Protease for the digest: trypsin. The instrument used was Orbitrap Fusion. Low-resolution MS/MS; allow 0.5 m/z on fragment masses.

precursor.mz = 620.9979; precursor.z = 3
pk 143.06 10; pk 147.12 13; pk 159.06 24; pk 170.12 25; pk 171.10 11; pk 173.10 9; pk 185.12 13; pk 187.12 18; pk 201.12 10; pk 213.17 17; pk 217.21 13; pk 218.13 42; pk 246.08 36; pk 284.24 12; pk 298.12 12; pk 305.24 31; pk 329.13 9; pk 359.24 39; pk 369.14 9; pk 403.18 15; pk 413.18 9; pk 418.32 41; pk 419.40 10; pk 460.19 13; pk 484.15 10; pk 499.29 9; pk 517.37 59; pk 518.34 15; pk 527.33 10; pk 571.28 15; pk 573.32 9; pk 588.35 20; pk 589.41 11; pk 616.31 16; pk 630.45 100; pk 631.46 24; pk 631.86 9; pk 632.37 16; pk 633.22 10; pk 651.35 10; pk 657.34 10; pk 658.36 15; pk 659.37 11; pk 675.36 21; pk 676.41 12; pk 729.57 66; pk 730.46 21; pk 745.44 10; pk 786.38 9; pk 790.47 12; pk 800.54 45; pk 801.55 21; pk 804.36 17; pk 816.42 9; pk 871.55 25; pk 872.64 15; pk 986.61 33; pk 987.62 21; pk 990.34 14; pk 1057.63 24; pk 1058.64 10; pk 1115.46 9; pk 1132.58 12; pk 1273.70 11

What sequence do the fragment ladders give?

Precursor m/z = 620.9979, charge = 3+, neutral mass = 1859.972 Da.

y ladder as read from the C-terminus, with water plus a proton (19.018) as the base:
y1 147.12: +128.10 = K/Q
y3 305.24: +158.12 = a gap that may be A + S, or G + T (this step gives no order)
y4 418.32: +113.08 = L/I
y5 517.37: +99.05 = V
y6 630.45: +113.08 = L/I
y7 729.57: +99.12 = V
y8 800.54: +70.97 = A
y9 871.55: +71.01 = A
y10 986.61: +115.06 = D
y11 1057.63: +71.02 = A
y13 1273.70: +216.07 = a gap that may be D + T, or E + S (this step gives no order)
MH+ minus the last y ion: 587.28 = a gap (residues unknown)

b series | from N-terminus | start H+ (1.007):
b2 246.08: +245.07 = a gap that may be M + N (this step gives no order)
b3 359.24: +113.16 = L/I
b4 460.19: +100.95 = T
b(n) 588.35: +128.16 = a gap that may be K/Q, or A + G (this step gives no order)
b(n) 675.36: +87.01 = S
b(n) 804.36: +129.00 = E
b(n) 990.34: +185.98 = a gap that may be W, or A + D, or E + G, or S + V (this step gives no order)
b(n) 1132.58: +142.24 = possibly A + A

What the steps support is [245.07]LT[128.16]SEADAAVLVL[158.12](K/Q); they leave the rest open. L is written for L/I.

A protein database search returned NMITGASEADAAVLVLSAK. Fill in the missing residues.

The gap of 245.07 is NM, calculated 245.083.
The gap of 128.16 is GA, calculated 128.059.
The gap of 158.12 is SA, calculated 158.069.
Peptide mass: 1859.966 Da (calculated).

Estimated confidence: 99%
Labelled peaks: 147.12 y1, 305.24 y3, 418.32 y4, 517.37 y5, 630.45 y6, 729.57 y7, 800.54 y8, 871.55 y9, 986.61 y10, 1057.63 y11, 1273.70 y13, 246.08 b2, 359.24 b3, 460.19 b4, 588.35 b6, 675.36 b7, 804.36 b8, 990.34 b10, 1132.58 b12, 616.31 b13^2, 201.12 y2-NH3, 571.28 b6-NH3, 657.34 b7-H2O, 658.36 b7-NH3, 786.38 b8-H2O, 218.13 y2 or a2, 499.29 b5-H2O or y5-H2O, 419.40 y4 M+1, 518.34 y5 M+1, 631.46 y6 M+1, 676.41 b7 M+1, 730.46 y7 M+1, 801.55 y8 M+1, 872.64 y9 M+1, 987.62 y10 M+1, 1058.64 y11 M+1